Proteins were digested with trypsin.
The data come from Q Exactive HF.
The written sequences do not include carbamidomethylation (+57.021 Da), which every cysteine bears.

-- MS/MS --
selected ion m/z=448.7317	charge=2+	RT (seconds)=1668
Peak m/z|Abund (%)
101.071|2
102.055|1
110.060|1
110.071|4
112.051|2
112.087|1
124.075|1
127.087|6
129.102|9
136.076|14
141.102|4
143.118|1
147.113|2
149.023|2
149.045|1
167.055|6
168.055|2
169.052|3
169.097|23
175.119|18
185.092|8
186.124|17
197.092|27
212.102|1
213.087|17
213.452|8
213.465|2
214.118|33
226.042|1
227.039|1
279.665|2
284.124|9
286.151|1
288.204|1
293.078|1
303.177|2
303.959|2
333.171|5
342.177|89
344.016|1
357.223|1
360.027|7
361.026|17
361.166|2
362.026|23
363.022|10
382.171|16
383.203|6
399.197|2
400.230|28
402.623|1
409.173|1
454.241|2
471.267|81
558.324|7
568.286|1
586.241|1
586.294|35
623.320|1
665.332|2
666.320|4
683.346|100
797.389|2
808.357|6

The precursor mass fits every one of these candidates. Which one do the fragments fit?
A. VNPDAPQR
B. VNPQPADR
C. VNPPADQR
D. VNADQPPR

A fits best.

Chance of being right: 99%
Annotated peaks:
101.071 immonium Q
112.087 immonium R-NH3
141.102 internal-AP-CO
169.097 internal-AP
175.119 y1
185.092 internal-PD-CO
186.124 a2
197.092 b2-NH3
212.102 internal-NP
213.087 internal-PD
214.118 b2
284.124 internal-PDA
286.151 y2-NH3
303.177 y2
333.171 y6-H2O++
342.177 y6++
383.203 y3-NH3
399.197 y7++
400.230 y3
409.173 b4-NH3
454.241 y4-NH3
471.267 y4
568.286 y5-H2O
586.294 y5
665.332 y6-H2O
666.320 y6-NH3
683.346 y6
797.389 y7